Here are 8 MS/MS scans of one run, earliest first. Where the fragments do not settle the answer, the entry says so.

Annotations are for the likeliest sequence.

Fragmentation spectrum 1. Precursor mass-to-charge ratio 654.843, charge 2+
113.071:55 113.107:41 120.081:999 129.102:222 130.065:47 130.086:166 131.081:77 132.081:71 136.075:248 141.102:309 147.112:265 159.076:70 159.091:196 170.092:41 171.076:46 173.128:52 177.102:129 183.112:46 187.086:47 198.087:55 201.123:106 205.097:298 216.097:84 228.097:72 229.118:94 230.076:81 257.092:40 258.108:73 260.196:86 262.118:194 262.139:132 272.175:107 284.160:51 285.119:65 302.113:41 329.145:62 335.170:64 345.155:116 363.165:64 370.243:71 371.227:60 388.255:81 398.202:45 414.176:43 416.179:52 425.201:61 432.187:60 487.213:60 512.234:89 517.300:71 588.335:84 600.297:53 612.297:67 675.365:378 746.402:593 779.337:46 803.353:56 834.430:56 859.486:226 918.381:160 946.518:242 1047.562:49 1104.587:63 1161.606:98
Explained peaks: no assignments
Assignment: none found

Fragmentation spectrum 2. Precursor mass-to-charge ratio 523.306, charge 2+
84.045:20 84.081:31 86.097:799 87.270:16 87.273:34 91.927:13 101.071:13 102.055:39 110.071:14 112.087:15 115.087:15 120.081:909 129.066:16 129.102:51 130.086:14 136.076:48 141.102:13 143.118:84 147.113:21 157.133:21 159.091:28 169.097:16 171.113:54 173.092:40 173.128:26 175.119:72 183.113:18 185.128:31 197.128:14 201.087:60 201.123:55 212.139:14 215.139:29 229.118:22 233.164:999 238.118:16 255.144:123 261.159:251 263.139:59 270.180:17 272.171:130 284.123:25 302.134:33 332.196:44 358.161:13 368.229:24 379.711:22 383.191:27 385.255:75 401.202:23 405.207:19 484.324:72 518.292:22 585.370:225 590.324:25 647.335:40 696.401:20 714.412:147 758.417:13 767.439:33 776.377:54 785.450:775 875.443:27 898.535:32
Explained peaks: [(175.12, "y1"), (272.17, "y2"), (385.26, "y3"), (484.32, "y4"), (585.37, "y5"), (714.41, "y6"), (785.45, "y7"), (898.54, "y8"), (261.16, "b2"), (332.20, "b3"), (255.14, "y2-NH3"), (368.23, "y3-NH3"), (696.40, "y6-H2O"), (767.44, "y7-H2O"), (233.16, "a2"), (157.13, "internal IA-CO"), (173.09, "internal AE-CO"), (173.13, "internal TV-CO"), (183.11, "internal TV-H2O"), (185.13, "internal IA"), (201.09, "internal AE"), (201.12, "internal TV"), (284.12, "internal AET-H2O"), (302.13, "internal AET"), (401.20, "internal AETV"), (84.05, "E-H2O immonium"), (86.10, "L/I immonium"), (102.06, "E immonium"), (112.09, "R-NH3 immonium"), (120.08, "F immonium")]
Assignment: FIAETVLPR
Assignment confidence: 0.99
Formula: C49H80N12O13; Intensity explained: 85%; Species: Tepidanaerobacter acetatoxydans

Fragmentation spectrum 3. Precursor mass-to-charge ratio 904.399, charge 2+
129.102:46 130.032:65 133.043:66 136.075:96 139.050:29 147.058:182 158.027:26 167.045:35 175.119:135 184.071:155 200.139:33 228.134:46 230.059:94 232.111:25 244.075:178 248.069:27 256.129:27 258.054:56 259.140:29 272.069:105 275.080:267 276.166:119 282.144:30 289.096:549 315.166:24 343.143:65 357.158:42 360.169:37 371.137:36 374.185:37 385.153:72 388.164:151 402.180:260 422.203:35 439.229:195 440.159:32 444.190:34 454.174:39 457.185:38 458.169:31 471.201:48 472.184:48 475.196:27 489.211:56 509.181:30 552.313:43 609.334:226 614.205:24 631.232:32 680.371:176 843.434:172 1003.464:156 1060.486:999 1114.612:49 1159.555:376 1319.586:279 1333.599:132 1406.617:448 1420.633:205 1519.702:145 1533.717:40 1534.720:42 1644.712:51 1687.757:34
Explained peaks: [(175.12, "y1"), (276.17, "y2"), (439.23, "y3"), (552.31, "y4"), (609.33, "y5"), (680.37, "y6"), (843.43, "y7"), (1003.46, "y8"), (1060.49, "y9"), (1159.56, "y10"), (1319.59, "y11"), (1406.62, "y12"), (1519.70, "y13"), (289.10, "b2"), (402.18, "b3"), (489.21, "b4"), (259.14, "y2-NH3"), (422.20, "y3-NH3"), (272.07, "b2-NH3"), (385.15, "b3-NH3"), (471.20, "b4-H2O"), (472.18, "b4-NH3"), (631.23, "b5-H2O"), (147.06, "a1"), (374.19, "a3"), (200.14, "internal NL-CO"), (228.13, "internal NL"), (230.06, "internal SC(cam)-H2O"), (248.07, "internal SC(cam)"), (315.17, "internal NLS"), (475.20, "internal NLSC(cam)"), (133.04, "C(cam) immonium"), (136.08, "Y immonium")]
Assignment: C(pam)NLSC(cam)VGC(cam)YAGLYTR
Assignment confidence: 0.75

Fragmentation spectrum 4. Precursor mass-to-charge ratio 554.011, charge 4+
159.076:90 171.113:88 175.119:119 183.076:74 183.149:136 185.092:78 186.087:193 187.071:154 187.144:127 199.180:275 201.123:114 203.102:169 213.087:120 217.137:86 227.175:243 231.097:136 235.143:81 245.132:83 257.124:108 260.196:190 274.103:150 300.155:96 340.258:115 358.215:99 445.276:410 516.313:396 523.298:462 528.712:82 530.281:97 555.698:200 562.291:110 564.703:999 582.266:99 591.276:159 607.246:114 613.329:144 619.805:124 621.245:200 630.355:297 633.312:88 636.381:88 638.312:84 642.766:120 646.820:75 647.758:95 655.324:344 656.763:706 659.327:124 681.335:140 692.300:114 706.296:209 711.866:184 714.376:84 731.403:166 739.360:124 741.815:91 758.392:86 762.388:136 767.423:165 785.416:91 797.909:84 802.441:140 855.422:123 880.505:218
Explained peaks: [(260.20, "y2"), (445.28, "y4"), (516.31, "y5"), (630.36, "y6"), (731.40, "y7"), (802.44, "y8"), (619.81, "y12^2"), (655.32, "y13^2"), (711.87, "y14^2"), (762.39, "y15^2"), (797.91, "y16^2"), (855.42, "y17^2"), (274.10, "b3"), (613.33, "y6-NH3"), (714.38, "y7-NH3"), (785.42, "y8-NH3"), (257.12, "internal AGQ")]
Assignment: SGETEDATIADIAVATNAGQIK plus a calcium ion in place of two protons (+37.947 Da), site not determined
Assignment confidence: 0.90
Species: Acetivibrio thermocellus

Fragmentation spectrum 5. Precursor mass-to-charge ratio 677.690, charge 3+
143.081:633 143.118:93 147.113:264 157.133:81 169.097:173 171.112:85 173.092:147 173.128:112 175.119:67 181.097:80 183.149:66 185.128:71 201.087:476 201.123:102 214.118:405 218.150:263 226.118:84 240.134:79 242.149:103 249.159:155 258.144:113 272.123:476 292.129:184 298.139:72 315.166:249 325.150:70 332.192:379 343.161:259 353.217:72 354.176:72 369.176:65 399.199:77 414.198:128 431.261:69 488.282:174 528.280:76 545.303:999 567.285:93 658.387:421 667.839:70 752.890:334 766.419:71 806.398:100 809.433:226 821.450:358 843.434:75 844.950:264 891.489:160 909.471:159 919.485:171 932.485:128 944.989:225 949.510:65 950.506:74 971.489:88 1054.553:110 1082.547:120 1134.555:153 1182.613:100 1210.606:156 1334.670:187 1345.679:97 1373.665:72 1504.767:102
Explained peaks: no assignments
Assignment: none found

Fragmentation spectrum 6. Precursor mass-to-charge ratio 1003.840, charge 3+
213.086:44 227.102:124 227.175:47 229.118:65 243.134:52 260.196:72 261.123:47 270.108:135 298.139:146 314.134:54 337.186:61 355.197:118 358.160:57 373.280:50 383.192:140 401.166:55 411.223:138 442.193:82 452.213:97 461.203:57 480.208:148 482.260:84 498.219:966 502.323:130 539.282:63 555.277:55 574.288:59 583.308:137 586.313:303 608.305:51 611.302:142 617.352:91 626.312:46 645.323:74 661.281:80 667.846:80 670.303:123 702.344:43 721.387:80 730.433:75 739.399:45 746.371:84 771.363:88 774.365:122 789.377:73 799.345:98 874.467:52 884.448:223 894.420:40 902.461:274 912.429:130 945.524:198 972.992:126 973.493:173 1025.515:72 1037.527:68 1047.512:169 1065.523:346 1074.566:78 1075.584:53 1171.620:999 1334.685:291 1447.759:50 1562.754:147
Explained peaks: [(260.20, "y2"), (373.28, "y3"), (502.32, "y4"), (617.35, "y5"), (730.43, "y6"), (945.52, "y8"), (1074.57, "y9"), (1171.62, "y10"), (586.31, "y10^2"), (1334.69, "y11"), (667.85, "y11^2"), (1447.76, "y12"), (972.99, "y17^2"), (261.12, "b2"), (461.20, "b4"), (574.29, "b5"), (645.32, "b6"), (702.34, "b7"), (789.38, "b8"), (902.46, "b9"), (1065.52, "b10"), (771.36, "b8-H2O"), (884.45, "b9-H2O"), (1047.51, "b10-H2O"), (874.47, "a9"), (1037.53, "a10"), (213.09, "internal PN(deam)"), (227.10, "internal PE"), (227.18, "internal LI"), (229.12, "internal ID"), (243.13, "internal EL"), (270.11, "internal PN(deam)G"), (298.14, "internal PAE"), (314.13, "internal PES"), (358.16, "internal LDE"), (383.19, "internal PN(deam)GI"), (401.17, "internal N(deam)GID"), (411.22, "internal PAEL"), (442.19, "internal PESQ"), (482.26, "internal PAELA"), (498.22, "internal PN(deam)GID"), (539.28, "internal PAELAG"), (555.28, "internal PESQL"), (611.30, "internal PN(deam)GIDI"), (670.30, "internal PESQLD"), (973.49, "y17^2+i")]
Assignment: YPAELAGSLYPN(deam)GIDIYPESQLDELIK
Assignment confidence: 0.90
Formula: C138H209N29O46; Intensity explained: 81%; Species: Coprothermobacter proteolyticus

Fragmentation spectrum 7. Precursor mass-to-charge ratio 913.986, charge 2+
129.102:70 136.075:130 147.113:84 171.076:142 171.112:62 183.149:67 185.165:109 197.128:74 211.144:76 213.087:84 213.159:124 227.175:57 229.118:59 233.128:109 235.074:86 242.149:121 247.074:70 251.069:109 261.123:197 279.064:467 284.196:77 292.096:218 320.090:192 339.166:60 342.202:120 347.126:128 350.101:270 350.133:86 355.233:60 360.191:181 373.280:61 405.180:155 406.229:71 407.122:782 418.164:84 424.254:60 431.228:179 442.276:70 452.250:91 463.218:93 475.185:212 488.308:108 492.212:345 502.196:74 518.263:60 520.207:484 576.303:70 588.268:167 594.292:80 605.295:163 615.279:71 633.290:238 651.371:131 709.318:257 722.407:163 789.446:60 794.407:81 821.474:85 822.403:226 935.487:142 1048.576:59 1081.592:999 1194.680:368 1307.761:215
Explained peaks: [(147.11, "y1"), (373.28, "y3"), (488.31, "y4"), (651.37, "y5"), (722.41, "y6"), (821.47, "y7"), (1081.59, "y9"), (1194.68, "y10"), (1307.76, "y11"), (279.06, "b2"), (350.10, "b3"), (407.12, "b4"), (520.21, "b5"), (633.29, "b6"), (129.10, "y1-H2O"), (502.20, "b5-H2O"), (615.28, "b6-H2O"), (251.07, "a2"), (492.21, "a5"), (605.30, "a6"), (171.11, "internal GL"), (183.15, "internal LP-CO"), (211.14, "internal LP"), (227.18, "internal LL"), (229.12, "internal DL"), (233.13, "internal PY-CO"), (235.07, "internal M(diox)A"), (242.15, "internal AGL"), (261.12, "internal PY"), (284.20, "internal GLL"), (292.10, "internal M(diox)AG"), (342.20, "internal DLI"), (350.13, "internal AYD"), (355.23, "internal AGLL"), (360.19, "internal PYV"), (405.18, "internal M(diox)AGL"), (431.23, "internal PYVA"), (463.22, "internal AYDL"), (594.29, "internal PYVAY"), (709.32, "internal PYVAYD"), (136.08, "Y immonium")]
Assignment: DM(diox)AGLLLPYVAYDLIK
Assignment confidence: 0.85
Formula: C85H135N17O25S; Intensity explained: 76%; Species: Acetivibrio thermocellus

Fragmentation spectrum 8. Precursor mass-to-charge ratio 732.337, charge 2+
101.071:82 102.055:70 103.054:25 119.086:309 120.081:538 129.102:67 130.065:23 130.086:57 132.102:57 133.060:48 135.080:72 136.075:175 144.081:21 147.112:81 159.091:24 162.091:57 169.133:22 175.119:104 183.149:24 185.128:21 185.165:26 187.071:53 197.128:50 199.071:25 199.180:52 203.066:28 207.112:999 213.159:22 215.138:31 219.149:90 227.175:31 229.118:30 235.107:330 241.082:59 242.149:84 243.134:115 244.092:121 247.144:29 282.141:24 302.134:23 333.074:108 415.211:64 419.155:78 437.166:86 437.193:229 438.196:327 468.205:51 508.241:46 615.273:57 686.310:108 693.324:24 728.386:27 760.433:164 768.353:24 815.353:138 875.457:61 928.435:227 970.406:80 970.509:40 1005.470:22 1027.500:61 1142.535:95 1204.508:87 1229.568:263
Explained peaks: [(132.10, "y1"), (468.21, "y4"), (615.27, "y5"), (686.31, "y6"), (815.35, "y7"), (928.44, "y8"), (1027.50, "y9"), (1142.54, "y10"), (1229.57, "y11"), (235.11, "b2"), (437.17, "b4"), (1204.51, "b11"), (242.15, "y2-H2O"), (243.13, "y2-NH3"), (419.16, "b4-H2O"), (207.11, "a2"), (185.17, "internal VI-CO"), (203.07, "internal SD"), (213.16, "internal VI"), (302.13, "internal SDV"), (101.07, "Q immonium"), (102.06, "E immonium"), (120.08, "F immonium")]
Assignment: SFSDVIEAFADQL + a sodium ion in place of a proton (+21.982 Da) (site open)
Assignment confidence: 0.90
Species: Coprothermobacter proteolyticus

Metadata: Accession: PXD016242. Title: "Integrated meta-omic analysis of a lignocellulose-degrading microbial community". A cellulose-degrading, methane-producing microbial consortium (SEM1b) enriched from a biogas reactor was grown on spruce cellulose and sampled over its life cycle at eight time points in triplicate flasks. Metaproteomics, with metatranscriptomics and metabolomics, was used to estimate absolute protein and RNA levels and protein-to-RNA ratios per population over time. The sample: organism: SEM1b microbial consortium (Ruminiclostridium thermocellum, Coprothermobacter proteolyticus, Methanothermobacter thermautotrophicus and others); material: cells from culture; medium: spruce cellulose medium; time: 18 h. Peptides were produced with trypsin as the protease. Which instrument and fragmentation? Q Exactive and HCD.